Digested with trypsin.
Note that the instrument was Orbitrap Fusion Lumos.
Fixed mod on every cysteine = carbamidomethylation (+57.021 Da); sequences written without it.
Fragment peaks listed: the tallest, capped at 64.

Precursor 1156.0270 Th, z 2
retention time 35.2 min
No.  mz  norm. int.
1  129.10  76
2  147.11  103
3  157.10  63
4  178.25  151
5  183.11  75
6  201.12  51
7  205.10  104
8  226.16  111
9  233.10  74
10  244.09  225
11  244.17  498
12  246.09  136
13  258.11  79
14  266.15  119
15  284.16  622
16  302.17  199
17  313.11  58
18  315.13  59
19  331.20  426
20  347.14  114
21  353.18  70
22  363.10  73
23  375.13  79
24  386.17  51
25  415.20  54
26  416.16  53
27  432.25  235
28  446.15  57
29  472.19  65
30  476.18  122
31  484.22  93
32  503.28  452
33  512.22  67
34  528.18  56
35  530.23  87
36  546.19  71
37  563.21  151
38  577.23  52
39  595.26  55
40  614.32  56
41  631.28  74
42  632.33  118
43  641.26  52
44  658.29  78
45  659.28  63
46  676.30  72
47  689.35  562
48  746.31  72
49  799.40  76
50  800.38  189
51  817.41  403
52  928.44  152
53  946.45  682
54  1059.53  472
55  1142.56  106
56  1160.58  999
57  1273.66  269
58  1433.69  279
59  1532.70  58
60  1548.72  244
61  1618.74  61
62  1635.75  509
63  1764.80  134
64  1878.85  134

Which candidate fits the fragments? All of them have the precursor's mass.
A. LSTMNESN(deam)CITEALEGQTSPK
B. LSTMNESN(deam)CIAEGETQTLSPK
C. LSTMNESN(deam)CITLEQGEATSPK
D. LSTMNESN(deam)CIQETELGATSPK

It is C, LSTMNESN(deam)CITLEQGEATSPK. Match counts for b and y ions: 15 for A, 13 for B, 20 for C and 15 for D.

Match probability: 0.99
Annotated peaks: 129.10 y1-H2O | 147.11 y1 | 183.11 b2-H2O | 201.12 b2 | 205.10 internal-TM-CO | 226.16 y2-H2O | 233.10 internal-TM | 244.09 internal-NE | 244.17 y2 | 246.09 internal-MN | 258.11 internal-EQ | 284.16 b3-H2O | 302.17 b3 | 315.13 internal-EQG | 331.20 y3 | 347.14 internal-TMN | 363.10 internal-SN(deam)C | 375.13 internal-MNE | 386.17 internal-QGEA | 415.20 b4-H2O | 432.25 y4 | 446.15 internal-NESN(deam) | 476.18 internal-TMNE | 503.28 y5 | 530.23 b5-NH3 | 614.32 y6-H2O | 632.33 y6 | 658.29 b6-H2O | 659.28 b6-NH3 | 676.30 b6 | 689.35 y7 | 799.40 y8-H2O | 800.38 y8-NH3 | 817.41 y8 | 928.44 y9-H2O | 946.45 y9 | 1059.53 y10 | 1142.56 y11-H2O | 1160.58 y11 | 1273.66 y12 | 1433.69 y13 | 1548.72 y14 | 1635.75 y15 | 1764.80 y16 | 1878.85 y17